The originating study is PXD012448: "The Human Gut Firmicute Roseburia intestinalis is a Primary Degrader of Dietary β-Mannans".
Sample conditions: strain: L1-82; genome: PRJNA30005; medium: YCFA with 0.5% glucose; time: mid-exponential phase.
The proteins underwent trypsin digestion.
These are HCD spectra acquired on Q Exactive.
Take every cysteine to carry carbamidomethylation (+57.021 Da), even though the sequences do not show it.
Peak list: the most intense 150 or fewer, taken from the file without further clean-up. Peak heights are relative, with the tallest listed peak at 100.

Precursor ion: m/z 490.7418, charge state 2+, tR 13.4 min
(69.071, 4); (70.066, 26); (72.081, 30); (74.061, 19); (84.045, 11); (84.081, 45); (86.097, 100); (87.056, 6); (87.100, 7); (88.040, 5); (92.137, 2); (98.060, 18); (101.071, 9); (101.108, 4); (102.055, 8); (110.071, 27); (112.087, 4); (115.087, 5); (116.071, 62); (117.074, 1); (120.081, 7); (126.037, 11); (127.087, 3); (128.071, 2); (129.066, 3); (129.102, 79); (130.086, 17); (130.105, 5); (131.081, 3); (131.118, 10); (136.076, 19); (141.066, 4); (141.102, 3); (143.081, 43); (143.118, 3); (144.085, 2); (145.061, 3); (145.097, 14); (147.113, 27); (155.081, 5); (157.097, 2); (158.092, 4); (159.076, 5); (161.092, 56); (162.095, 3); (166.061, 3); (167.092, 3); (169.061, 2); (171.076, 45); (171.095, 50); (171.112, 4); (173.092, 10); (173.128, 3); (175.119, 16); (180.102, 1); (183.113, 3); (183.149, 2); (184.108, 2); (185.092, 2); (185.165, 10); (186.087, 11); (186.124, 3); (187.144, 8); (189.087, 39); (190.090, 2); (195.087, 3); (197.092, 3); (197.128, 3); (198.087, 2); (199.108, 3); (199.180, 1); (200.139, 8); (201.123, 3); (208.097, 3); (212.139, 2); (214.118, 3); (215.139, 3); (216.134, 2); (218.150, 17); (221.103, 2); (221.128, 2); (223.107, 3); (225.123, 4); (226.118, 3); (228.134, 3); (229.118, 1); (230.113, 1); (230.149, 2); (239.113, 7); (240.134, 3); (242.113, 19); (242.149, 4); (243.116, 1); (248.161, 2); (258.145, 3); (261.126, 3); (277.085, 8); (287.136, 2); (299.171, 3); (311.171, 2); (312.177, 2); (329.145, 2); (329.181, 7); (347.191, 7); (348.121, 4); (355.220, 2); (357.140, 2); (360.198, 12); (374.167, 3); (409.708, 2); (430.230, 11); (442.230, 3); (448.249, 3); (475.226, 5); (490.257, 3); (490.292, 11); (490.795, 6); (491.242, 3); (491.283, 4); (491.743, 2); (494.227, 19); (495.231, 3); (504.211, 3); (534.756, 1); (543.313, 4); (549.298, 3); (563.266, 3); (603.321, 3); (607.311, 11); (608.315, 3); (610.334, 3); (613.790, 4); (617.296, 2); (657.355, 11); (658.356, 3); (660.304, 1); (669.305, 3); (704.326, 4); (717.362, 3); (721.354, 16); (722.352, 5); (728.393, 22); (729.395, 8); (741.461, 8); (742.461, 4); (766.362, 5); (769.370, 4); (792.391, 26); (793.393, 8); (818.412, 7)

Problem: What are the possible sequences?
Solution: STANIM(ox)EAK [99%]

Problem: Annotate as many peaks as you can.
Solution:
74.06 immonium T
84.05 immonium E-H2O
84.08 immonium K-NH3
86.10 immonium L/I
87.06 immonium N
87.10 immonium L/I M+1
101.11 immonium K
102.06 immonium E
129.10 y1-H2O
130.09 y1-NH3
130.11 y1-H2O M+1
147.11 y1
161.09 a2
162.10 a2 M+1
171.08 b2-H2O
189.09 b2
190.09 b2 M+1
200.14 y2-H2O
201.12 y2-NH3
218.15 y2
242.11 b3-H2O
243.12 b3-H2O M+1
287.14 TAN internal
299.17 ANI internal
329.18 y3-H2O
347.19 y3
348.12 M(ox)EA internal
357.14 b4-NH3
374.17 b4
430.23 y4-CH4SO
494.23 y4
495.23 y4 M+1
504.21 NIM(ox)E internal
543.31 y5-CH4SO
607.31 y5
608.32 y5 M+1
657.36 y6-CH4SO
658.36 y6-CH4SO M+1
704.33 y6-NH3
721.35 y6
722.35 y6 M+1
728.39 y7-CH4SO
729.40 y7-CH4SO M+1
792.39 y7
793.39 y7 M+1

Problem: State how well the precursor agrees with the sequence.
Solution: theoretical_mz=490.7395; error=+4.7 ppm.

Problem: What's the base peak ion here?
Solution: The peak at m/z 86.097 is the ion immonium L/I, which here means the immonium ion of leucine or isoleucine.